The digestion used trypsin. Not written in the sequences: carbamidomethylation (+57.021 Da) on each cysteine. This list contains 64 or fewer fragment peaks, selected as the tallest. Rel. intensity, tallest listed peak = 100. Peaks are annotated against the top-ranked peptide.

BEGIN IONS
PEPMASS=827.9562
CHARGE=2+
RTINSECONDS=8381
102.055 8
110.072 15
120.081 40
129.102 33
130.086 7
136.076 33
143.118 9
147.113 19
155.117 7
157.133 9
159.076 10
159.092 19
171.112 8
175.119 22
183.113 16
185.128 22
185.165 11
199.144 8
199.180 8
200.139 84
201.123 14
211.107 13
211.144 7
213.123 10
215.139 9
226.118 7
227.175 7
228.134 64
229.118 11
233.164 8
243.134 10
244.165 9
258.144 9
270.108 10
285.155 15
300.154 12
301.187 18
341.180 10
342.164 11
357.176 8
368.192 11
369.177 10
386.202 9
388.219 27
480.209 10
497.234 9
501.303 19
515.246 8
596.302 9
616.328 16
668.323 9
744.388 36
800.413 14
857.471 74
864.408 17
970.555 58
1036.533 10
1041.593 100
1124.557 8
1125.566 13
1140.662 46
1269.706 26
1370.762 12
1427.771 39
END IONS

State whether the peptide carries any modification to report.
No modification to report.

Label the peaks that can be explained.
102.055 = immonium E, 129.102 = y1-H2O, 130.086 = y1-NH3, 143.118 = int. LG-CO, 147.113 = y1, 157.133 = int. AI-CO, 159.076 = int. GT, 171.112 = int. LG, 183.113 = int. IS-H2O, 185.128 = int. AI, 199.180 = int. IL-CO, 200.139 = a2, 201.123 = int. IS, 211.107 = b2-NH3, 227.175 = int. IL, 228.134 = b2, 229.118 = int. EV, 244.165 = y2, 258.144 = int. ISG, 285.155 = b3, 300.154 = int. EVA, 301.187 = y3, 357.176 = int. LQD, 368.192 = b4-H2O, 369.177 = b4-NH3, 386.202 = b4, 388.219 = y4, 497.234 = b5-H2O, 501.303 = y5, 515.246 = b5, 596.302 = b6-H2O, 616.328 = y6, 668.323 = b7-NH3, 744.388 = y7, 857.471 = y8, 970.555 = y9, 1041.593 = y10, 1140.662 = y11, 1269.706 = y12, 1370.762 = y13, 1427.771 = y14

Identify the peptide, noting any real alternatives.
{"NLGTEVAILQDISGPK": 0.99}

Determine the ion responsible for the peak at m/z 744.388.
The ion observed at m/z 744.388 is y7. It represents the last 7 residues (QDISGPK), charge 1+.

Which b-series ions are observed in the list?
b2, b3, b4 and b5.